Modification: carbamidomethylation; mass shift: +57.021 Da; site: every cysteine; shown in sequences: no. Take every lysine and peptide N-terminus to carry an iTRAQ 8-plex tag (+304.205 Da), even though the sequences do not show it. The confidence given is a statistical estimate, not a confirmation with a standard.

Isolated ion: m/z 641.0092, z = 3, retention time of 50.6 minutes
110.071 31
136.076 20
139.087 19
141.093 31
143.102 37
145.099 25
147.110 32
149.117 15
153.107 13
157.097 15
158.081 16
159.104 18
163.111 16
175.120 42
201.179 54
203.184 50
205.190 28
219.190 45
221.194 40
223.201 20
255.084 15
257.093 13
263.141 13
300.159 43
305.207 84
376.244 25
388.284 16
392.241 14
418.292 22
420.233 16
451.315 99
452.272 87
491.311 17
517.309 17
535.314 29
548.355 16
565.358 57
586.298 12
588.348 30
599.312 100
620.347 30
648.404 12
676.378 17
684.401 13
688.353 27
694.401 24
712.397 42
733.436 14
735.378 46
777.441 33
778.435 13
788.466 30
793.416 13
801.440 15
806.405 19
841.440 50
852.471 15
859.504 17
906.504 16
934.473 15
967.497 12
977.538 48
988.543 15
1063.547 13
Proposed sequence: FM[+15.9949]IELDGTENK - 99%
Mods: oxidation on M2
Chemical formula: C70[13C]14H137N19[15N]2O27S
Mass error: -3.4 ppm
Share of listed intensity explained: 34%
Cleavages seen: 9 of 10
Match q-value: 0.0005
Order not fixed by the main ion series: G7-T8
What each peak is:
b2+ 599.312
y1+ 451.315
b1+ 452.272
y2+ 565.358
b4+ 841.440
y10++ 735.378
b3+ 712.397
y4-H2O+ 777.441
b2-CH4SO+ 535.314
y3+ 694.401
y5+ 852.471
a3+ 684.401
y7-NH3+ 1063.547
y6+ 967.497
b3-CH4SO+ 648.404

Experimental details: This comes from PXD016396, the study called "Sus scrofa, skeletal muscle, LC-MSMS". Taxonomy: Sus scrofa domesticus. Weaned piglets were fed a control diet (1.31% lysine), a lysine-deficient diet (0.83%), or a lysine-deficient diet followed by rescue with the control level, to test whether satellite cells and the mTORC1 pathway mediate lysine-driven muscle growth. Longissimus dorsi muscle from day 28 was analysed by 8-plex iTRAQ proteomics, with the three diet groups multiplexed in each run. Sample details: run type: fraction series; strain: Duroc x Landrace x Large White crossbred; material: longissimus dorsi skeletal muscle; multiplexed diets: control (1.31% lysine), lysine deficiency (0.83% lysine), lysine rescue, pooled reference; fraction: 10. The protease used was trypsin. MS instrument: Orbitrap Fusion | fragmentation: HCD.